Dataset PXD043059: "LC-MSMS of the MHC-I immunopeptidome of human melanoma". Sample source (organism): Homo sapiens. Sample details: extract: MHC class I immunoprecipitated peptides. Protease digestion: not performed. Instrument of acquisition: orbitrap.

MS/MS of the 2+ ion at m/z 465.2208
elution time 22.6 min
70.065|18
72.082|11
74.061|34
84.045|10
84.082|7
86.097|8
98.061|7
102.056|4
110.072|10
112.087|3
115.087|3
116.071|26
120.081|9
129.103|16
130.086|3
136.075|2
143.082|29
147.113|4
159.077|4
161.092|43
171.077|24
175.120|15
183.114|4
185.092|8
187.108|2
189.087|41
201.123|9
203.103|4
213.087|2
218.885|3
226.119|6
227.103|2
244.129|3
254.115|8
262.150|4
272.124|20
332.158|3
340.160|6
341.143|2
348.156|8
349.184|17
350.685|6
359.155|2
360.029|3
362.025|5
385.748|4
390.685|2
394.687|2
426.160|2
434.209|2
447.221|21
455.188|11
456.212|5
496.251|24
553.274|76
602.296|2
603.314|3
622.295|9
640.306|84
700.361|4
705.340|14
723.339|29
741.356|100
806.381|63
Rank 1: STTSGFSSR
P(correct): 0.99
Mass error: +2.2 ppm
Matched intensity: 61%
Cleavages seen: 7 of 8
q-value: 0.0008
Protein: Nuclear pore complex protein Nup153 (NUP153, P49790)
Position in protein: 182-190
Stretches of unproven order: S1-T2
Peak identities: 74.061 is imm T, 112.087 is imm R-NH3, 120.081 is imm F, 161.092 is a2+, 171.077 is b2-H2O+, 175.120 is y1+, 185.092 is int. TT-H2O, 189.087 is b2+, 203.103 is int. TT, 262.150 is y2+, 272.124 is b3-H2O+, 332.158 is y3-NH3+, 349.184 is y3+, 359.155 is b4-H2O+, 456.212 is precursor-H2O++, 496.251 is y4+, 553.274 is y5+, 622.295 is y6-H2O+, 640.306 is y6+, 723.339 is y7-H2O+, 741.356 is y7+